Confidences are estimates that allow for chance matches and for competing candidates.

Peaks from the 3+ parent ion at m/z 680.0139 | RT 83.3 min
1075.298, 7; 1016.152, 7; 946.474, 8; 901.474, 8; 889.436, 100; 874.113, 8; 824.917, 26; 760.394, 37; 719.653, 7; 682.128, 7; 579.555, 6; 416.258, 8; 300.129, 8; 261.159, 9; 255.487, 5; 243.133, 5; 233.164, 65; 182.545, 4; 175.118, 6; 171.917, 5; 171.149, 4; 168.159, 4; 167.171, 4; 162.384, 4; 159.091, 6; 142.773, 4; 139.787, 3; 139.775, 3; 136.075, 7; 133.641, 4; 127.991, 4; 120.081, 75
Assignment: FLEEYEAVRDQIEAIGR
Reliability: 90%
Modified residues: none | Chemical formula: C90H140N24O30 | Matched intensity: 76% | Bond coverage: 6 of 16 | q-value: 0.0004 | Measured neutral mass: 2037.020 Da | Order not fixed by the main ion series: F1-L2, Y5-R9, D10-E13, A14-G16
Matched peaks: 120.081: imm(F), 136.075: imm(Y), 175.118: y1, 233.164: a2, 243.133: int. LE, 261.159: b2, 416.258: y4, 760.394: y13²⁺, 824.917: y14²⁺, 889.436: y15²⁺, 901.474: y8

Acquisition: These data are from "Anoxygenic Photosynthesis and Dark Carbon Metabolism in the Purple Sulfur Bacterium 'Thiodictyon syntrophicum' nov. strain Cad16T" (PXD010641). The sample comes from Candidatus Thiodictyon syntrophicum str. Cad16. Experimental condition: strain: Cad16T; genome: GCA_002813775.1; material: cells from in situ dialysis bag culture; medium: autotrophic Pfennig's medium II; setting: Lake Cadagno chemocline, in situ. The digesting enzyme was trypsin. Spectra were acquired by HCD fragmentation; the instrument was Q Exactive.